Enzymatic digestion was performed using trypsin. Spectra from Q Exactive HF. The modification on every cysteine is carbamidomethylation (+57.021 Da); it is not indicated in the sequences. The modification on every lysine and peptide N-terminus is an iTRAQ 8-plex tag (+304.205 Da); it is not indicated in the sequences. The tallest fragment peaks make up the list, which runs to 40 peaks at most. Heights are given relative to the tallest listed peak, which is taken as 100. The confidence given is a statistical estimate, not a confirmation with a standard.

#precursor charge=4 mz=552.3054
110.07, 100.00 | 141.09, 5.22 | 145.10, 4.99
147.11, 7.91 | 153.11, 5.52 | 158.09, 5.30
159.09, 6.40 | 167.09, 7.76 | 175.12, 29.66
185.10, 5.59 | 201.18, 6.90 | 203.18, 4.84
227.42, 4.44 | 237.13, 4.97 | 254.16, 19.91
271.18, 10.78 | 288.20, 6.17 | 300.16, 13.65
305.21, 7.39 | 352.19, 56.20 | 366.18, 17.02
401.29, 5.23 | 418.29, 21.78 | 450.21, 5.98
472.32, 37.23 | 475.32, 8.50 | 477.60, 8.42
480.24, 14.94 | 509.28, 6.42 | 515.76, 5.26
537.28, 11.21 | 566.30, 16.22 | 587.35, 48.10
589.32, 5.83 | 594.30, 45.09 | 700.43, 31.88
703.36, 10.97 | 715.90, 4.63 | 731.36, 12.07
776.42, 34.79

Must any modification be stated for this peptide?
Modifications to report: none.

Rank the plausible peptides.
LGWDPRPGEGHLDALLR - 99%

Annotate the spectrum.
| m/z | ion |
|---|---|
| 175.12 | y1 |
| 288.20 | y2 |
| 401.29 | y3 |
| 472.32 | y4 |
| 587.35 | y5 |
| 700.43 | y6 |
| 589.32 | y11^2+ |
| 715.90 | y13^2+ |
| 477.60 | y13^3+ |
| 418.29 | b1 |
| 475.32 | b2 |
| 776.42 | b4 |
| 158.09 | y1-NH3 |
| 271.18 | y2-NH3 |
| 254.16 | PR internal |
| 300.16 | LDA internal |
| 537.28 | PRPGE internal |
| 594.30 | PRPGEG internal |
| 110.07 | imm. H |
| 159.09 | imm. W |